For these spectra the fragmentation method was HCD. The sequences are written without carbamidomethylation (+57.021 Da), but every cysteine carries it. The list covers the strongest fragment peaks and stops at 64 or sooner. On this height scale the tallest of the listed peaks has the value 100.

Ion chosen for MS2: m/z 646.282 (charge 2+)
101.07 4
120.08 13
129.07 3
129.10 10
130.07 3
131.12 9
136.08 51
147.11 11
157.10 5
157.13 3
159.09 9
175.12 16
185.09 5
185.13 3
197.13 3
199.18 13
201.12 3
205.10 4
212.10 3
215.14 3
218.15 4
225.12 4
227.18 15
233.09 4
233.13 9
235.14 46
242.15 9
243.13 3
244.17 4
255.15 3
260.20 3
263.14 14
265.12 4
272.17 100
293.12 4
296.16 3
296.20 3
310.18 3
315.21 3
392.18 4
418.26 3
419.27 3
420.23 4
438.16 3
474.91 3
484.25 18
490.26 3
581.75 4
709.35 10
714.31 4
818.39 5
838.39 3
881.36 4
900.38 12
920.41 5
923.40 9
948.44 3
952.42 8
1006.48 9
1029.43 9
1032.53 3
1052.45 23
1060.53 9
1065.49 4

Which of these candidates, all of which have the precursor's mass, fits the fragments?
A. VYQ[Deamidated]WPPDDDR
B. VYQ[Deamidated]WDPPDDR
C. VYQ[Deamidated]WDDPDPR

Best fit: C
Matches (b and y ions) = 6 for A, 6 for B and 8 for C.

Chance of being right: 0.99
Assignments:
- imm(Y), 136.08
- imm(W), 159.09
- y1, 175.12
- a2, 235.14
- y2-NH3, 255.15
- b2, 263.14
- YQ[Deamidated]-CO internal, 265.12
- y2, 272.17
- YQ[Deamidated] internal, 293.12
- b3, 392.18
- y4, 484.25
- y6, 714.31
- y7, 900.38
- y8, 1029.43